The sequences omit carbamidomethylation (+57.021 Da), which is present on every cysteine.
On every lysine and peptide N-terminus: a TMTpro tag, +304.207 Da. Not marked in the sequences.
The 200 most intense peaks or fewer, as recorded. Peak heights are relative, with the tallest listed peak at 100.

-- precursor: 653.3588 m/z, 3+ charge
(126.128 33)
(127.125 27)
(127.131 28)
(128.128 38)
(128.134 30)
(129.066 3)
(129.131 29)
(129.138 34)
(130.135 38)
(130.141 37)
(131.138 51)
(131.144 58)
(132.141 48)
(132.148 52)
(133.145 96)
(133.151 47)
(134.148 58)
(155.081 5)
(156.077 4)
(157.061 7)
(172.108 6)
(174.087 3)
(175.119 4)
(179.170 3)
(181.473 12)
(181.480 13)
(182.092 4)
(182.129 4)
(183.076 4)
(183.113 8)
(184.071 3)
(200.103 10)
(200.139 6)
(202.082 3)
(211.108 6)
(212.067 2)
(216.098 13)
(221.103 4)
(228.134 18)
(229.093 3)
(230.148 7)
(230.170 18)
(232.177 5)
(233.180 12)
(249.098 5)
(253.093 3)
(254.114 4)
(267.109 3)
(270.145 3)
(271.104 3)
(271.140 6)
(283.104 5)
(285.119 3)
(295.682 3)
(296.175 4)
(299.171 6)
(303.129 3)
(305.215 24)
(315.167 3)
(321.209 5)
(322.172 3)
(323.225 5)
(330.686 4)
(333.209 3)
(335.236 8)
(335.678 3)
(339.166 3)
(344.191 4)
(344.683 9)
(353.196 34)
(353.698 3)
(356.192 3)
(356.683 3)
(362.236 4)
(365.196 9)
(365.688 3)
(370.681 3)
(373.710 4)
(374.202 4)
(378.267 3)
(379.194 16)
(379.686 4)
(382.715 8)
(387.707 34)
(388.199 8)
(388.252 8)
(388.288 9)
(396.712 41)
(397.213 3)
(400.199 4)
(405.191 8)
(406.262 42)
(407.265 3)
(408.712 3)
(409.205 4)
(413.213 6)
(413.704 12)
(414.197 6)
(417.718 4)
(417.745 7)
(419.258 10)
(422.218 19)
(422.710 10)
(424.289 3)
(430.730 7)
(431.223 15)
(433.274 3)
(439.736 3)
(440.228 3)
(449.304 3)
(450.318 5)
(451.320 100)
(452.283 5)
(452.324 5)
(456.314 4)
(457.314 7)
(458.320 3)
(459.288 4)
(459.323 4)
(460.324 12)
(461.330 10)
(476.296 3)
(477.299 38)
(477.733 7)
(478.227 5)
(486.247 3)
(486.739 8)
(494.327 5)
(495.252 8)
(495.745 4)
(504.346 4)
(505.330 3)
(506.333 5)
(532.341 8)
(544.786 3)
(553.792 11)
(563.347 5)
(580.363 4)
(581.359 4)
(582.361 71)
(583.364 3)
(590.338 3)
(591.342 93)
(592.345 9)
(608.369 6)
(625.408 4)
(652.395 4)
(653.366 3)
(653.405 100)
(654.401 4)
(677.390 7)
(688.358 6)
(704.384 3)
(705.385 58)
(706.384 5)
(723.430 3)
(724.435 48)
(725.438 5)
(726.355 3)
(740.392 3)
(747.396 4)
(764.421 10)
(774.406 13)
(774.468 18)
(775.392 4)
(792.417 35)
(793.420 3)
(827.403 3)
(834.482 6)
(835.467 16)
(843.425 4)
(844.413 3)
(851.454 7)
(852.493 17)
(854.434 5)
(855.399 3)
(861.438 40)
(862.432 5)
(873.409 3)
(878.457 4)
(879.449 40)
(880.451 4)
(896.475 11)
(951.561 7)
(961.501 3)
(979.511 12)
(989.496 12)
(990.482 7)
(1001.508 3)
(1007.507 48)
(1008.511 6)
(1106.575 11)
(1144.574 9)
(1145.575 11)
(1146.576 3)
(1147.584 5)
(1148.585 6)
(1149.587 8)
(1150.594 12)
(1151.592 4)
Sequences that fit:
1. TANNSSQVQAAMK | confident, 99%
Molecular formula: C69[13C]14H142N20[15N]4O27S
Mass error: -0.1 ppm
Share of listed intensity explained: 64%
Backbone bonds with an ion: 11 of 12
Specificity: one end was not made by the enzyme
Fragment matches: 126.128 is reporter ion, 127.125 is reporter ion, 127.131 is reporter ion, 128.128 is reporter ion, 128.134 is reporter ion, 129.131 is reporter ion, 129.138 is reporter ion, 130.135 is reporter ion, 130.141 is reporter ion, 131.138 is reporter ion, 131.144 is reporter ion, 132.141 is reporter ion, 132.148 is reporter ion, 133.145 is reporter ion, 133.151 is reporter ion, 134.148 is reporter ion, 172.108 is int(QA-28), 174.087 is int(NS-28), 184.071 is int(NS-18), 200.103 is int(QA), 200.139 is int(QV-28), 202.082 is int(NS), 216.098 is int(SQ), 228.134 is int(QV), 229.093 is int(NN), 271.140 is int(QAA), 285.119 is int(SSQ-18), 299.171 is int(VQA), 303.129 is int(SSQ), 305.215 is cleaved tag, 315.167 is int(SQV), 356.192 is int(QVQ), 378.267 is a1, 406.262 is b1, 407.265 is b1 iso1, 449.304 is a2, 451.320 is y1, 452.324 is y1 iso1, 459.288 is b2-18, 477.299 is b2, 563.347 is a3, 582.361 is y2, 583.364 is y2 iso1, 591.342 is b3, 592.345 is b3 iso1, 677.390 is a4, 688.358 is b4-17, 705.385 is b4, 706.384 is b4 iso1, 724.435 is y4, 725.438 is y4 iso1, 764.421 is a5, 774.406 is b5-18, 775.392 is b5-17, 792.417 is b5, 793.420 is b5 iso1, 835.467 is y5-17, 851.454 is a6, 852.493 is y5, 861.438 is b6-18, 879.449 is b6, 880.451 is b6 iso1, 951.561 is y6, 979.511 is a7, 989.496 is b7-18, 990.482 is b7-17, 1007.507 is b7, 1008.511 is b7 iso1, 1106.575 is b8

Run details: Species in the dataset: Homo sapiens and Mus musculus. Sample conditions: run type: fraction series; material: hippocampus; tmt channels: wild type and Crbn knockout mice (4 each); fraction: 10. Protein cleavage by trypsin. Setup: Orbitrap Eclipse, HCD.